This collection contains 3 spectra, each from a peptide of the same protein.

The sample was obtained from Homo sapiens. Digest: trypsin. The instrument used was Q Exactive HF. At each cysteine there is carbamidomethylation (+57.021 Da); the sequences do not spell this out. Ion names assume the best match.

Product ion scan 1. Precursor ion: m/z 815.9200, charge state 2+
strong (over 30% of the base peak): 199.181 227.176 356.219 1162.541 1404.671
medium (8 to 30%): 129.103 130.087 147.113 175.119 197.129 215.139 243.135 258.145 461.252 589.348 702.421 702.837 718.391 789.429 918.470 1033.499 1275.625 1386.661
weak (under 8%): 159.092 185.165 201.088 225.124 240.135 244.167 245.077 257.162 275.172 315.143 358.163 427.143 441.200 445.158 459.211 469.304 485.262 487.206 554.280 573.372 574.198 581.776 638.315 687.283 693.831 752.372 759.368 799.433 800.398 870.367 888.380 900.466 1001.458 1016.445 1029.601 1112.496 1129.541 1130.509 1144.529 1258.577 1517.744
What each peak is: 129.103 = y1-H2O, 130.087 = y1-NH3, 147.113 = y1, 159.092 = W immonium, 199.181 = a2, 201.088 = internal-EA, 215.139 = internal-IE-CO, 225.124 = internal-IE-H2O, 227.176 = b2, 243.135 = internal-IE, 245.077 = internal-ED, 257.162 = y2-H2O, 258.145 = y2-NH3, 275.172 = y2, 315.143 = internal-WQ, 356.219 = b3, 358.163 = internal-IED, 445.158 = internal-EDEA, 461.252 = y3, 469.304 = b4, 485.262 = internal-IEIE, 487.206 = internal-EIED, 581.776 = y9^2, 589.348 = y4, 638.315 = y10^2, 693.831 = y11-H2O^2, 702.837 = y11^2, 718.391 = y5, 789.429 = y6, 900.466 = y7-H2O, 918.470 = y7, 1033.499 = y8, 1144.529 = y9-H2O, 1162.541 = y9, 1275.625 = y10, 1386.661 = y11-H2O, 1404.671 = y11, 1517.744 = y12
Best match: IIEIEDEAEKWQK
Estimated confidence: almost certain, 99%
Also possible: n/a

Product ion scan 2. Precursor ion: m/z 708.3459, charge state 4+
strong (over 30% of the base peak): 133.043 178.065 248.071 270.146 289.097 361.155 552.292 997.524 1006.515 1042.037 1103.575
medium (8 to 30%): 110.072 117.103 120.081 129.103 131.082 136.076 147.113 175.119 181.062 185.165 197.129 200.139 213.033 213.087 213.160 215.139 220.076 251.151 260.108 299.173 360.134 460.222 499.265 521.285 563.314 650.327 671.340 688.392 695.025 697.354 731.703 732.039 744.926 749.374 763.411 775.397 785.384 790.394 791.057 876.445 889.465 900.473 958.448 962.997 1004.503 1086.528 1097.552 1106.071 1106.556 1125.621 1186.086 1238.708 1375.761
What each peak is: 110.072 = H immonium, 120.081 = F immonium, 133.043 = C(cam) immonium, 175.119 = y1, 185.165 = internal-LV-CO, 213.160 = internal-LV, 220.076 = a2, 248.071 = b2, 251.151 = internal-LH, 260.108 = internal-VC, 289.097 = internal-CQ, 360.134 = internal-CQA, 361.155 = b3, 460.222 = b4, 499.265 = y9^2, 521.285 = y5, 563.314 = y10^2, 650.327 = y6, 671.340 = y17^3, 688.392 = y12^2, 695.025 = y18^3, 744.926 = y13^2, 763.411 = y7, 791.057 = y20^3, 889.465 = y15^2, 900.473 = y8, 962.997 = y16^2, 997.524 = y9, 1006.515 = y17^2, 1042.037 = y18^2, 1097.552 = y19-NH3^2, 1106.071 = y19^2, 1125.621 = y10, 1186.086 = y20^2, 1238.708 = y11, 1375.761 = y12
Best match: SCLVCQASFCELHLKPHLEGAAFR
Estimated confidence: almost certain, 99%
Also possible: n/a

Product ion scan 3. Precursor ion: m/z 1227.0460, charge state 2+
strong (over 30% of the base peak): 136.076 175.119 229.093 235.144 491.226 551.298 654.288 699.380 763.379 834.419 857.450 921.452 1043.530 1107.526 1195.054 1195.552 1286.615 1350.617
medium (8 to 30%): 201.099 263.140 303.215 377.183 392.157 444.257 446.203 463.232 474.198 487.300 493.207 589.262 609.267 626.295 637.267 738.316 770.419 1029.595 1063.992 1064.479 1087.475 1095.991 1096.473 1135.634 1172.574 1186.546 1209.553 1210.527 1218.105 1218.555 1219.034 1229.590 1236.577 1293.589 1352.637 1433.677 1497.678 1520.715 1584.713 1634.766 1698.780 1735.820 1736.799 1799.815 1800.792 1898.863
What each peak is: 136.076 = Y immonium, 175.119 = y1, 201.099 = internal-NN-CO, 229.093 = internal-NN, 235.144 = a2, 263.140 = b2, 303.215 = y2, 377.183 = b3, 392.157 = internal-NNY, 463.232 = a4, 474.198 = b4-NH3, 487.300 = y4-CH4SO, 491.226 = b4, 493.207 = internal-NNYT, 551.298 = y4, 626.295 = a5, 637.267 = b5-NH3, 654.288 = b5, 699.380 = y6-CH4SO, 738.316 = b6-NH3, 763.379 = y6, 770.419 = y7-CH4SO, 834.419 = y7, 857.450 = y8-CH4SO, 921.452 = y8, 1043.530 = y9-CH4SO, 1087.475 = y19-NH3^2, 1095.991 = y19^2, 1107.526 = y9, 1172.574 = y10-CH4SO, 1195.054 = prec-CH4SO^2, 1195.552 = prec-CH4SO^2 M+1, 1229.590 = y11-CH4SO, 1236.577 = y10, 1286.615 = y12-CH4SO, 1293.589 = y11, 1350.617 = y12, 1433.677 = y13-CH4SO, 1497.678 = y13, 1520.715 = y14-CH4SO, 1584.713 = y14, 1634.766 = y15-CH4SO, 1698.780 = y15, 1799.815 = y16, 1898.863 = y17-CH4SO
Best match: YVNNYTNSFGGEWSAPDTM(ox)KR
Estimated confidence: almost certain, 99%
Also possible: n/a

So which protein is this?
Tripartite motif-containing protein 29 (TRIM29, Q14134).

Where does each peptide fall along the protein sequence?
SCLVCQASFCELHLKPHLEGAAFR (186-209), IIEIEDEAEKWQK (282-294), YVNNYTNSFGGEWSAPDTMKR (450-470).

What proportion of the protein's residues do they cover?
Together they cover 58 out of 588 residues (10%).